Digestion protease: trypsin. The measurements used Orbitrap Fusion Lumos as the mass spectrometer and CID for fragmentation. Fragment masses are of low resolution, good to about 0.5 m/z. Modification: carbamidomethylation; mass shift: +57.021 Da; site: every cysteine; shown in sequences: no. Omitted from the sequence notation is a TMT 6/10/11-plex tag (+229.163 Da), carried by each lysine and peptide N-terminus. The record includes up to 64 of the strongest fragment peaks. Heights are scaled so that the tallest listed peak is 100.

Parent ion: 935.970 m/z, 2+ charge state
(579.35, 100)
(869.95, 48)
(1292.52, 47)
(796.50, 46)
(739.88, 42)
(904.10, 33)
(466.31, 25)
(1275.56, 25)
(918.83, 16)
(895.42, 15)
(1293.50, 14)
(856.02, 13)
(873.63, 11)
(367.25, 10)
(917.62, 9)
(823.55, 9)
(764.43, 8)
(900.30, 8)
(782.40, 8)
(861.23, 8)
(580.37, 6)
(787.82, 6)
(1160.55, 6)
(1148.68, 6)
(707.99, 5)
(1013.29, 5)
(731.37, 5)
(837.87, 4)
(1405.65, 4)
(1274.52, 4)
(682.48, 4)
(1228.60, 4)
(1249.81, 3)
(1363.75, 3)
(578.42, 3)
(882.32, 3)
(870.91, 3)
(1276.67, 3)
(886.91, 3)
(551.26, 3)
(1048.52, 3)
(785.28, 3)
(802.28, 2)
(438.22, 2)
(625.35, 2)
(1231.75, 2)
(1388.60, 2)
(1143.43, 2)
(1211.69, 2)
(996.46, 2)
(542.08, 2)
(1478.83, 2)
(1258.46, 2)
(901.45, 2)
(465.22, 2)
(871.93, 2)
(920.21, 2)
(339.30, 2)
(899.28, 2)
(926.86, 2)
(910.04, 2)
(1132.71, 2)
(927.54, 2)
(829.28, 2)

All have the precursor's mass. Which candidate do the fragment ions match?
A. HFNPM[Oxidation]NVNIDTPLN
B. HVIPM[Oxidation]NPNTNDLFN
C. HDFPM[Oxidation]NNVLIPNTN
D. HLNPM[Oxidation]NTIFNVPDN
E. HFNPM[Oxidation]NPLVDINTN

Result: B, HVIPM[Oxidation]NPNTNDLFN.

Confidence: near certain
Assignments: a1 = 339.30, b1 = 367.25, a2 = 438.22, b2 = 466.31, b3 = 579.35, b3 13C = 580.37, b9++ = 625.35, b11++ = 739.88, b12++ = 796.50, b5 = 823.55, b13++ = 869.95, y9 = 1048.52, b8 = 1148.68, b9-H2O = 1231.75, b9 = 1249.81, y11-H2O = 1274.52, y11-NH3 = 1275.56, y11-NH3 13C = 1276.67, y11 = 1292.52, y11 13C = 1293.50, b10 = 1363.75, y12-NH3 = 1388.60, y12 = 1405.65, b11 = 1478.83